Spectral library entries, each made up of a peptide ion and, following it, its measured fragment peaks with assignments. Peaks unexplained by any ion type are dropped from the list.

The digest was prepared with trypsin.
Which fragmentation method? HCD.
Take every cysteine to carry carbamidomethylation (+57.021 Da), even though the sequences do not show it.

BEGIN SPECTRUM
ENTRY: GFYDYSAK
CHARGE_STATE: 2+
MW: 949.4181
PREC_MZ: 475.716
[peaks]
147.113/17 y(1)+,159.076/2 SA internal,177.102/100 a(2)+,200.138/3 y(2)-H2O+,201.123/55 y(2)-NH3+,205.097/10 b(2)+
218.150/15 y(2)+,233.091/5 YS-H2O internal,251.103/11 YS internal,279.097/18 YD internal,305.182/22 y(3)+,348.119/7 DYS-H2O internal
366.130/4 DYS internal,437.166/1 DYSA internal,442.158/5 YDY internal,450.233/4 y(4)-H2O+,468.244/32 y(4)+,529.192/4 YDYS internal
583.271/28 y(5)+,728.327/3 y(6)-H2O+,746.334/58 y(6)+
END SPECTRUM
Estimated probability: 99%

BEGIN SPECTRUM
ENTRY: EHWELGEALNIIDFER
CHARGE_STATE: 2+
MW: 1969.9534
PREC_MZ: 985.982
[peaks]
159.092/6 imm(W),175.119/18 y(1)+,228.135/4 LN internal,239.113/5 a(2)+,249.099/61 b(2)-H2O+,267.109/92 b(2)+
316.128/7 WE internal,435.178/22 b(3)-H2O+,451.231/39 y(3)+,453.188/53 b(3)+,549.234/4 y(4)-NH3+,564.220/34 b(4)-H2O+
566.261/18 y(4)+,582.227/39 b(4)+,677.307/8 b(5)-H2O+,679.344/18 y(5)+,695.318/18 b(5)+,752.334/6 b(6)+
792.430/5 y(6)+,863.372/6 b(7)-H2O+,906.467/22 y(7)+,921.474/5 y(15)++,976.965/4 parent-H2O++,1019.555/38 y(8)+
1090.593/42 y(9)+,1219.640/14 y(10)+,1276.655/100 y(11)+,1389.737/51 y(12)+,1518.780/49 y(13)+,1704.851/67 y(14)+
END SPECTRUM
Estimated probability: 99%

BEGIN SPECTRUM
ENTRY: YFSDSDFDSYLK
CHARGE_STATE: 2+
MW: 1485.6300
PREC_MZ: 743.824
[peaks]
147.113/15 y(1)+,203.066/6 SD internal,207.113/3 FS-CO internal,235.108/5 FS internal,260.198/9 y(2)+,263.104/5 DF internal
283.144/100 a(2)+,311.139/18 b(2)+,350.136/5 FSD internal,366.132/3 DSY internal,423.260/9 y(3)+,465.162/6 DSDF internal
510.292/22 y(4)+,625.314/8 y(5)+,772.388/14 y(6)+,887.418/8 y(7)+,974.444/20 y(8)+,1089.476/11 y(9)+
1158.499/5 y(10)-H2O+,1176.508/65 y(10)+,1323.565/10 y(11)+
END SPECTRUM
Estimated probability: 99%

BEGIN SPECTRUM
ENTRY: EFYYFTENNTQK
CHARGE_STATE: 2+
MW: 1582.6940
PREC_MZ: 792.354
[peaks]
147.112/11 y(1)+,216.099/5 NT internal,249.123/100 a(2)+,258.146/8 y(2)-NH3+,259.108/22 b(2)-H2O+,275.172/13 y(2)+
277.118/90 b(2)+,283.143/7 FY-CO internal,299.139/35 YY-CO internal,311.138/14 FY internal,327.133/5 YY internal,376.219/9 y(3)+
412.183/8 a(3)+,422.172/29 b(3)-H2O+,440.182/12 b(3)+,490.262/9 y(4)+,604.305/33 y(5)+,733.349/31 y(6)+
834.396/83 y(7)+,963.462/12 y(8)-H2O+,981.466/88 y(8)+,1144.529/39 y(9)+,1307.593/23 y(10)+
END SPECTRUM
Estimated probability: 99%

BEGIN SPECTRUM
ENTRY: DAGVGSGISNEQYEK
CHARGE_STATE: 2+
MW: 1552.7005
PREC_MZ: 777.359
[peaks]
147.112/5 y(1)+,157.097/4 GV internal,159.076/16 a(2)+,184.071/3 SN-H2O internal,187.071/38 b(2)+,202.081/2 SN internal
226.083/2 b(3)-H2O+,244.092/100 b(3)+,258.144/9 y(2)-H2O+,276.154/4 y(2)+,301.150/4 GVGS internal,315.165/24 a(4)+
343.162/13 b(4)+,439.219/20 y(3)+,469.206/3 b(6)-H2O+,567.280/10 y(4)+,696.321/10 y(5)+,810.365/12 y(6)+
880.375/3 y(7)-NH3+,897.393/57 y(7)+,1010.477/10 y(8)+,1067.508/24 y(9)+,1154.525/23 y(10)+,1193.543/4 y(11)-H2O+
1194.536/12 y(11)-NH3+,1211.554/84 y(11)+
END SPECTRUM
Estimated probability: 99%

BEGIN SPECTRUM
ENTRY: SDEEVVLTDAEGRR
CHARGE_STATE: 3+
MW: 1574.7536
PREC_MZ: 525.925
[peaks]
175.071/40 a(2)+,175.119/35 y(1)+,203.066/70 b(2)+,241.081/12 EE-H2O internal,245.077/15 DE internal,259.091/31 EE internal
294.664/70 y(5)++,332.108/24 b(3)+,358.162/17 EEV internal,374.120/12 DEE internal,402.701/30 y(7)++,459.243/65 y(8)++
461.153/21 b(4)+,508.778/100 y(9)++,558.312/89 y(10)++,588.319/27 y(5)+,622.834/55 y(11)++,623.335/57 y(11)++ M+1
678.348/23 y(12)-H2O++,678.849/24 y(12)-H2O++ M+1,687.354/67 y(12)++,744.871/24 y(13)++,787.364/29 y(7)-NH3+,900.459/17 y(8)-NH3+
917.486/14 y(8)+
END SPECTRUM
Estimated probability: 99%